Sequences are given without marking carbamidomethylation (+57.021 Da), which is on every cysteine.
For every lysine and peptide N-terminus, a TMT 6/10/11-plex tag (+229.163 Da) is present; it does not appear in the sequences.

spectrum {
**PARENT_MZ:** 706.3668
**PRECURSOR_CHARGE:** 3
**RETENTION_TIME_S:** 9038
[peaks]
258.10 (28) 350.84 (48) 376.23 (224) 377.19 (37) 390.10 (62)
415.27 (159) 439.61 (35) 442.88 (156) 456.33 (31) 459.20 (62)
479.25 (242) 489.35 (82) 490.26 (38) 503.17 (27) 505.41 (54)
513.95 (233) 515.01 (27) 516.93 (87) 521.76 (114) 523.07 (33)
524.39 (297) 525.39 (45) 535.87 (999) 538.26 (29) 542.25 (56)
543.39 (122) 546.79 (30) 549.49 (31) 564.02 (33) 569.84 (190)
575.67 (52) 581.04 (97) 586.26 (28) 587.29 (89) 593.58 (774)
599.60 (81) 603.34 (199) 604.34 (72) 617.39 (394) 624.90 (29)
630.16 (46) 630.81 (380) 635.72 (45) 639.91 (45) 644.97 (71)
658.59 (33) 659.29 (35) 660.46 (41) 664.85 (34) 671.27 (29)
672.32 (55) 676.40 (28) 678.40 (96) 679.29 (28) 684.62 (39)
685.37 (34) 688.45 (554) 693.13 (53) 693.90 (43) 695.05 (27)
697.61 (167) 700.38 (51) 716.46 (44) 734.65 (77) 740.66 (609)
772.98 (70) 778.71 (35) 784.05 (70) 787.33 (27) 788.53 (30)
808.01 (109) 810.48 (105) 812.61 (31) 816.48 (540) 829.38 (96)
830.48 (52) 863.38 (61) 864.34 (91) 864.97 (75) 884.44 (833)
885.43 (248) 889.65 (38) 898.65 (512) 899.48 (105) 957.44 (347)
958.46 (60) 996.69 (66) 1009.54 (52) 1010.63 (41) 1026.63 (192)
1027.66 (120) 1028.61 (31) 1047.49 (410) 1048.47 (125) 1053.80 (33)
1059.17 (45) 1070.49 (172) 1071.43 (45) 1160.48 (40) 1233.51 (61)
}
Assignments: 390.10 y(3), 503.17 y(4), 688.45 y(6), 787.33 y(7), 884.44 y(8), 442.88 y(8)^2, 1047.49 y(9), 524.39 y(9)^2, 1160.48 y(10), 581.04 y(10)^2, 644.97 y(11)^2, 587.29 b(3), 829.38 b(5), 415.27 b(5)^2, 957.44 b(6), 479.25 b(6)^2, 1070.49 b(7), 535.87 b(7)^2, 1233.51 b(8), 617.39 b(8)^2, 808.01 b(12)^2, 864.34 b(13)^2, 671.27 y(6)-NH3, 830.48 b(5) 13C, 885.43 y(8) 13C, 958.46 b(6) 13C, 1048.47 y(9) 13C, 1071.43 b(7) 13C
Peptide candidates:
1) ENNIEQIYPVNAISFH | confident
PTMs: only the fixed ones; Chemical formula: C93[13C]4H146N23[15N]O29; Calculated monoisotopic mass: 2116.0792 Da; Backbone bonds with an ion: 9 of 15

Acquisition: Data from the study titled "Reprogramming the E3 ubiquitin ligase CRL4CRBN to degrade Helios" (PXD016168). Sampled organism(s): Homo sapiens. Sample conditions: run type: fraction series; strain: Jurkat; material: cells; health: T-cell acute lymphoblastic leukemia cell line; time: 4 hours; tmt channels: vehicle (DMSO) x3, ALV1 1 µM, ALV2 1 µM; fraction: 6. Peptides were generated by digestion with trypsin. Fragmentation by CID; spectra measured on Orbitrap Fusion Lumos. Low-resolution MS/MS; allow 0.5 m/z on fragment masses.